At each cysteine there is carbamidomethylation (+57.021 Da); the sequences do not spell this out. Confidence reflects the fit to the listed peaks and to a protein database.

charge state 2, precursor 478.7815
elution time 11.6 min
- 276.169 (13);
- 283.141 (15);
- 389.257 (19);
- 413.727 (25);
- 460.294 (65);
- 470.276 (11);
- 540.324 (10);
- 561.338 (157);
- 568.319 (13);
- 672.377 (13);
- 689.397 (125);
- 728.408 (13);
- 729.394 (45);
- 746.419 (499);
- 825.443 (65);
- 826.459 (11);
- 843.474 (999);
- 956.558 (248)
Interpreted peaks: y2 +TR 276.169, y3 +I 389.257, y4 +A 460.294, y5 +T 561.338, y6 +Q 689.397, y7 +G 746.419, y8 +P 843.474, b6 568.319, y6-17 672.377, y7-18 728.408, y7-17 729.394, y8-17 826.459, y8-17^2+ 413.727, prec-17^2+ 470.276, prec 956.558, internal PGQ 283.141
First choice: IPGQTAITR 99%
Modified residues: none | Precursor error: +3.5 ppm | Bonds covered: 7 of 8 | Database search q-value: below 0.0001 | Precursor neutral mass: 955.548 Da

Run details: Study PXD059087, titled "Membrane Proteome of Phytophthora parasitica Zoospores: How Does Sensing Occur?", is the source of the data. This one is from Phytophthora nicotianae. Recorded for this sample: material: zoospore flagella membrane fraction; time: zoospore stage; medium: V8 liquid medium, then 2% water agar for 7 days, zoospores released in water; extract: membrane-enriched (Mem-PER), SDS-PAGE gel band in-gel tryptic digest. The digesting enzyme was trypsin. Data acquired on timsTOF Pro.